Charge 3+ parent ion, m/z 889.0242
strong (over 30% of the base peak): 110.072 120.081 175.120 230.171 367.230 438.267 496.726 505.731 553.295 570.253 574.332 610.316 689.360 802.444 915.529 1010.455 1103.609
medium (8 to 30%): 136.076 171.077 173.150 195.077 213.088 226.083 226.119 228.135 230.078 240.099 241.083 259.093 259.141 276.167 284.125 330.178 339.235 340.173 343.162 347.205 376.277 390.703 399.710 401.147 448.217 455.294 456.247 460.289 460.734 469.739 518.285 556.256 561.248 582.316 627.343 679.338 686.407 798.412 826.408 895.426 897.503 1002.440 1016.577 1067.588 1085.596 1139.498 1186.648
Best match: [+229.1629]-HADGS[+79.9663]FS[+79.9663]DEM[+15.9949]S[+79.9663]TILDNLATR (0.95)
PTMs: a TMT 6/10/11-plex tag on the N-terminus, phosphorylation on S5, phosphorylation on S7, oxidation on M10 and phosphorylation on S11; Monoisotopic mass: 2664.0420 Da; Mass error: +3.3 ppm; Bonds covered: 13 of 19; Source protein: Pro-glucagon (Gcg, P55095); Residues: 146-165; Precursor neutral mass: 2664.051 Da; Order not fixed by the main ion series: S5-S11
Peak annotations: imm H (110.072) | imm F (120.081) | y1 (175.120) | int(NL) (228.135) | int(DN) (230.078) | cleaved tag (230.171) | y2-NH3 (259.141) | y2 (276.167) | y3-NH3 (330.178) | a1 (339.235) | b5-H3PO4^2+ (340.173) | int(LDN) (343.162) | y3 (347.205) | b1 (367.230) | b2 (438.267) | int(ILDN) (456.247) | y4 (460.289) | b3 (553.295) | y5 (574.332) | a4 (582.316) | b4 (610.316) | b5-H3PO4 (679.338) | y6 (689.360) | y7 (802.444) | b6-H3PO4 (826.408) | y8 (915.529) | y9 (1016.577) | y10-H3PO4 (1085.596)

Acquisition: The sample material stems from Mus musculus. Sample conditions: strain: C57BL/6J; material: pancreatic islets.